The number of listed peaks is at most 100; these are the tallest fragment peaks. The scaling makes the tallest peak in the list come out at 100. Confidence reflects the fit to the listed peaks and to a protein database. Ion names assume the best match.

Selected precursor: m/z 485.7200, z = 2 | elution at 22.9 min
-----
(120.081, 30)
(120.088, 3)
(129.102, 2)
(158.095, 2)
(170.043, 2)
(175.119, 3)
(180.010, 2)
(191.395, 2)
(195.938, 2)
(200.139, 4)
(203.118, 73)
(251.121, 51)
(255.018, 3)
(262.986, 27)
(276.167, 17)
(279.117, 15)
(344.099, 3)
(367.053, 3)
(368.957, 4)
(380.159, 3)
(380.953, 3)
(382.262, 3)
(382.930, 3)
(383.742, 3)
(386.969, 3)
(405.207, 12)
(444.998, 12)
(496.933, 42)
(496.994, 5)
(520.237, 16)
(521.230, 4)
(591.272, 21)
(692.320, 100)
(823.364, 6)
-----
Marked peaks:
* 175.12 = y1 +R
* 276.17 = y2 +T
* 405.21 = y3 +E
* 520.24 = y4 +D
* 591.27 = y5 +A
* 692.32 = y6 +T
* 823.36 = y7 +M
* 279.12 = b2 +FM
* 158.10 = y1-NH3
* 251.12 = a2
* 120.08 = immonium F
Best hit: FMTADETR, probability 99%
Monoisotopic mass: 969.4226 Da
Protein: CD44 antigen (CD44, P16070)
Residues: 724-731
Species: Homo sapiens

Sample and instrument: Sample: Homo sapiens. Fragmentation = HCD.